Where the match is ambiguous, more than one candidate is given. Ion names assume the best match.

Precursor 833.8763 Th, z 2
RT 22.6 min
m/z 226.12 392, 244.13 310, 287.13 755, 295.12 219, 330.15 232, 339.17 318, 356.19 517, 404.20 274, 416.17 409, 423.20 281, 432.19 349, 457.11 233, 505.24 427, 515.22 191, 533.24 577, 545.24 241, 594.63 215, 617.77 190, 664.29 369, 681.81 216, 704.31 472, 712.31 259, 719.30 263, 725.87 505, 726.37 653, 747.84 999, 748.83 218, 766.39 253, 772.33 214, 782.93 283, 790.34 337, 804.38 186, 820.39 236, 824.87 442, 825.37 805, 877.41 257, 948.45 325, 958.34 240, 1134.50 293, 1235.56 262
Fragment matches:
mz,ion
747.84,b15 2+
825.37,precursor-NH3 2+
287.13,y3
533.24,b6
824.87,precursor-H2O 2+
505.24,a6
416.17,y4
226.12,b3-H2O
664.29,y6
432.19,b5
790.34,b9
948.45,y9
244.13,b3
1134.50,y11
404.20,a5
719.30,b8
1235.56,y12
712.31,y14 2+
877.41,y8
545.24,y5-H2O
820.39,y7
681.81,b14-H2O 2+
772.33,b9-H2O
515.22,b6-H2O
Top candidate: SGVGMTGEAGRTFENPG
Confidence: 99%
Alternatives: none found
Modified residues: none
Mass error: -2.2 ppm
Intensity explained: 65%
Bond coverage: 10 of 16
Observed mass: 1665.738 Da
Cleavage: one end was not made by the enzyme

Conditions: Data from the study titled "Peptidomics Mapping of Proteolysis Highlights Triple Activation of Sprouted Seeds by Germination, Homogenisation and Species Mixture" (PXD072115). The spectra were recorded on timsTOF Pro.